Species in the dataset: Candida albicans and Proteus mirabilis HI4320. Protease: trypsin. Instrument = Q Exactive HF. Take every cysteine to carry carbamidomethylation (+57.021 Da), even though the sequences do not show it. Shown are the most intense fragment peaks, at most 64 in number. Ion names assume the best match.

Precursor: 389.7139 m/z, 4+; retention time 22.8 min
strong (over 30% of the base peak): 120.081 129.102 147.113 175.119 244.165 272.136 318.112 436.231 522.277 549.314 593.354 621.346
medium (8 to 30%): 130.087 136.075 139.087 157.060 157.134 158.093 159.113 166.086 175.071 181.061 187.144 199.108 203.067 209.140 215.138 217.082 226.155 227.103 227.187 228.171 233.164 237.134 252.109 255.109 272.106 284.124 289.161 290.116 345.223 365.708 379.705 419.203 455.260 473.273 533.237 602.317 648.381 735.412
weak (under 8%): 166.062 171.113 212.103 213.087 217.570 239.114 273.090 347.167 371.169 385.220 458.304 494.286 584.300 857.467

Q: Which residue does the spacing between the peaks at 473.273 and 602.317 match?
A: The observed gap, 129.044, agrees with the residue mass of glutamate (E), 129.043.

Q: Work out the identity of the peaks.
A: {"y1-H2O": 129.102, "y1-NH3": 130.087, "y1": 147.113, "y2-H2O": 226.155, "y2": 244.165, "b2-NH3": 255.109, "b2": 272.136, "internal PEG": 284.124, "b6^2": 379.705, "b3": 385.220, "y5-H2O": 455.260, "y5": 473.273, "a4": 494.286, "b4": 522.277, "y6-H2O": 584.300, "a5": 593.354, "y6": 602.317, "b5": 621.346, "b7": 857.467}

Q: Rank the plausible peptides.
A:
- RDIHVHVPEGATPK 99%
Probable second peptide in the scan: SDETHNHSVLFNR (4+, m/z 389.69): y1 175.119, b2 203.067, y2 289.161, y3 436.231, y4 549.314, y5 648.381, y6 735.412